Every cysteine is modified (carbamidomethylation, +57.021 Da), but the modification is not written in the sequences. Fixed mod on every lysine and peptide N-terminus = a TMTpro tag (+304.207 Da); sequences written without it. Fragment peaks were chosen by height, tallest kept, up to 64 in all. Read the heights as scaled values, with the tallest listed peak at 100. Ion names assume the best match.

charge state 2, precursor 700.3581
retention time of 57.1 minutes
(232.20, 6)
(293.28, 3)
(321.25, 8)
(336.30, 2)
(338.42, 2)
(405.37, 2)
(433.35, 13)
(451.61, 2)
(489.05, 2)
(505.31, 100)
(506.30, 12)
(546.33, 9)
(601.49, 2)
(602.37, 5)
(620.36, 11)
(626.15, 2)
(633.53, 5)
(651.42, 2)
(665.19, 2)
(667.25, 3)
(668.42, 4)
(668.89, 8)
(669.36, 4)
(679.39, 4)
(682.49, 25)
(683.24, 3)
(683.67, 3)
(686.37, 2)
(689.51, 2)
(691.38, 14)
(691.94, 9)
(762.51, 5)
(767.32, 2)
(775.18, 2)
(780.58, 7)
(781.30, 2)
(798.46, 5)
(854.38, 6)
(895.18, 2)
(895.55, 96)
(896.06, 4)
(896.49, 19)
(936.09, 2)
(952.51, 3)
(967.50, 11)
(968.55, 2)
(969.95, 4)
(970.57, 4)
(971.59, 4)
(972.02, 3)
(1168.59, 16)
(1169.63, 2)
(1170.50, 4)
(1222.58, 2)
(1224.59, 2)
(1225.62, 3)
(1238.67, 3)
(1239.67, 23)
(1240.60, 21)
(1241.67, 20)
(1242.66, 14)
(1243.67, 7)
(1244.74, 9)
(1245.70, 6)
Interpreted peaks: 232.20 is y2+, 405.37 is a1+, 433.35 is b1+, 505.31 is y5+, 506.30 is y5+ iso1, 546.33 is b2+, 602.37 is y6-H2O+, 620.36 is y6+, 633.53 is b3+, 691.38 is p-H2O++, 762.51 is b4-H2O+, 767.32 is y7+, 780.58 is b4+, 854.38 is y8+, 895.55 is b5+, 952.51 is b6+, 967.50 is y9+, 968.55 is y9+ iso1, 1168.59 is b8+, 1169.63 is b8+ iso1, 1225.62 is b9+
Suggested sequence: QISFN[Deamidated]GSEGR
P(correct): 99%
Mass error: -3.4 ppm; Bond coverage: 8 of 9; Protein match: Chromodomain-helicase-DNA-binding protein 1 (CHD1, O14646); Organism: Homo sapiens; Neutral mass: 1398.702 Da; Order not fixed by the main ion series: S7-E8

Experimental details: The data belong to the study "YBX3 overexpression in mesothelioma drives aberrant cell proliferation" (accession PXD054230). Taxonomy: Homo sapiens. The sample: material: cultured cells; extract: OOPS interface (RNA-bound proteins); mixed conditions: mesothelioma patient-derived cell lines 7T, 8T, 13T and healthy primary control cells. Proteolytic enzyme: trypsin. The spectra come from Orbitrap Fusion Lumos, and fragmentation was by CID. MS2 resolution: low (0.5 m/z tolerance).